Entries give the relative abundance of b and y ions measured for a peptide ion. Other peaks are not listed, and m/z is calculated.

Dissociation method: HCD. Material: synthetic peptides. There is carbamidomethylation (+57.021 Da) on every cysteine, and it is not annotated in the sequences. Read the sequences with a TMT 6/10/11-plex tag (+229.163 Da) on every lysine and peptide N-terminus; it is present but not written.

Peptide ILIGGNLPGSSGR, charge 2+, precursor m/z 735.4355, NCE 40
175.119/0.23 <y(1)>
232.140/0.07 <y(2)>
319.172/0.06 <y(3)>
343.254/1.00 <b(1)>
406.204/0.05 <y(4)>
456.338/0.73 <b(2)>
463.226/0.04 <y(5)>
560.279/0.41 <y(6)>
569.422/0.25 <b(3)>
626.444/0.09 <b(4)>
673.363/0.09 <y(7)>
683.465/0.13 <b(5)>
787.406/0.03 <y(8)>
797.508/0.44 <b(6)>
844.427/0.08 <y(9)>
901.449/0.39 <y(10)>
910.592/0.11 <b(7)>
1014.533/0.26 <y(11)>
1127.617/0.35 <y(12)>

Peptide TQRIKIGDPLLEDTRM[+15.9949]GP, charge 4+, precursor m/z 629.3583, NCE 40
116.071/0.02 <y(1)>
173.092/0.02 <y(2)>
308.192/0.01 <b(3)++>
419.280/0.02 <b(7)+++>
457.622/1.00 <b(8)+++>
489.973/0.08 <b(9)+++>
527.668/0.08 <b(10)+++>
565.362/0.03 <b(11)+++>
577.276/0.05 <y(5)>
608.377/0.07 <b(12)+++>
628.416/0.01 <b(7)++>
646.719/0.04 <b(13)+++>
685.930/0.14 <b(8)++>
692.303/0.02 <y(6)>
734.456/0.02 <b(9)++>
790.998/0.03 <b(10)++>
821.346/0.03 <y(7)>
934.430/0.02 <y(8)>
1144.567/0.02 <y(10)>

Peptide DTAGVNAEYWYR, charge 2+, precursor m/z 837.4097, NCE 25
175.119/0.63 <y(1)>
338.182/0.13 <y(2)>
345.197/1.00 <b(1)>
446.245/0.38 <b(2)>
517.282/0.43 <b(3)>
524.262/0.12 <y(3)>
574.303/0.18 <b(4)>
673.372/0.31 <b(5)>
687.325/0.77 <y(4)>
787.415/0.14 <b(6)>
858.452/0.11 <b(7)>
887.405/0.07 <y(6)>
987.494/0.50 <b(8)>
1001.448/0.13 <y(7)>
1100.516/0.03 <y(8)>
1150.558/0.19 <b(9)>
1157.537/0.11 <y(9)>
1228.575/0.08 <y(10)>
1336.637/0.04 <b(10)>

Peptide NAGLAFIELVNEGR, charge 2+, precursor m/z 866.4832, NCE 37
175.119/0.35 <y(1)>
232.140/0.73 <y(2)>
344.213/0.92 <b(1)>
361.183/0.11 <y(3)>
415.250/0.51 <b(2)>
472.272/0.70 <b(3)>
475.226/0.19 <y(4)>
574.294/0.19 <y(5)>
585.356/0.75 <b(4)>
656.393/1.00 <b(5)>
687.378/0.60 <y(6)>
803.461/0.97 <b(6)>
816.421/0.26 <y(7)>
916.545/0.38 <b(7)>
929.505/0.31 <y(8)>
1045.588/0.81 <b(8)>
1076.573/0.42 <y(9)>
1147.611/0.56 <y(10)>
1158.672/0.27 <b(9)>
1257.740/0.12 <b(10)>
1260.695/0.17 <y(11)>
1317.716/0.48 <y(12)>
1371.783/0.06 <b(11)>
1388.753/0.45 <y(13)>
1500.826/0.04 <b(12)>

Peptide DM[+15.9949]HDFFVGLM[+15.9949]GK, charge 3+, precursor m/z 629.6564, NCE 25
290.670/0.22 <y(3)++>
315.149/0.02 <b(3)++>
345.197/0.04 <b(1)>
347.212/0.12 <y(4)++>
372.663/0.26 <b(4)++>
375.723/0.10 <y(5)++>
376.276/0.06 <y(1)>
425.257/0.17 <y(6)++>
433.297/0.55 <y(2)>
446.197/0.67 <b(5)++>
498.791/0.03 <y(7)++>
519.731/1.00 <b(6)++>
569.265/0.38 <b(7)++>
580.333/0.49 <y(3)>
597.776/0.77 <b(8)++>
654.318/0.18 <b(9)++>
693.417/0.12 <y(4)>
727.836/0.14 <b(10)++>
744.318/0.06 <b(4)>
750.438/0.66 <y(5)>
756.347/0.01 <b(11)++>
771.886/0.01 <y(11)++>
849.507/0.14 <y(6)>
891.387/0.06 <b(5)>
996.575/0.04 <y(7)>
1038.455/0.11 <b(6)>
1137.524/0.10 <b(7)>
1143.643/0.01 <y(8)>
1194.545/0.05 <b(8)>
1307.629/0.02 <b(9)>

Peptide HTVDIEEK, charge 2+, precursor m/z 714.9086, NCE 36
367.229/0.84 <b(1)>
376.276/0.49 <y(1)>
468.277/0.46 <b(2)>
505.318/0.45 <y(2)>
567.345/0.17 <b(3)>
634.361/0.14 <y(3)>
682.372/0.75 <b(4)>
747.445/1.00 <y(4)>
795.456/0.11 <b(5)>
862.472/0.52 <y(5)>
924.499/0.19 <b(6)>
961.540/0.38 <y(6)>
1053.541/0.16 <b(7)>
1062.588/0.99 <y(7)>